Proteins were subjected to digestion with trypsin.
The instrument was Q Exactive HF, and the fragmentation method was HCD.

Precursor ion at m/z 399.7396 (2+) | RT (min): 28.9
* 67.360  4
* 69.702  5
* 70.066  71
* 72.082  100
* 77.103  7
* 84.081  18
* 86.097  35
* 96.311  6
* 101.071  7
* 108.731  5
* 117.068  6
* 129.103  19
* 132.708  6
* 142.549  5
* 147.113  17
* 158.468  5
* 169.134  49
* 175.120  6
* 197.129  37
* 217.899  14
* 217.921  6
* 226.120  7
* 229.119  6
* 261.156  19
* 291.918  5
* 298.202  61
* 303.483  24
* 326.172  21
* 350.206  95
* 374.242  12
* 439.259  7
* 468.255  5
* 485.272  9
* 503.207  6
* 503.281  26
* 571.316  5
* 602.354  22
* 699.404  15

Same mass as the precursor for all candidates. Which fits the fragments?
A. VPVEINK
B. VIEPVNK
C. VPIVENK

Best fit: A
Per candidate, the matched b and y ions number 8 for A, 5 for B and 6 for C.

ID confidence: secure
Fragment assignments: 147.113: y1, 261.156: y2, 374.242: y3, 503.281: y4, 602.354: y5, 699.404: y6, 350.206: y6^2, 197.129: b2, 129.103: y1-H2O, 485.272: y4-H2O, 169.134: a2, 229.119: internal-VE, 326.172: internal-PVE, 439.259: internal-PVEI, 70.066: Imm-P, 72.082: Imm-V, 84.081: Imm-K-NH3, 86.097: Imm-L/I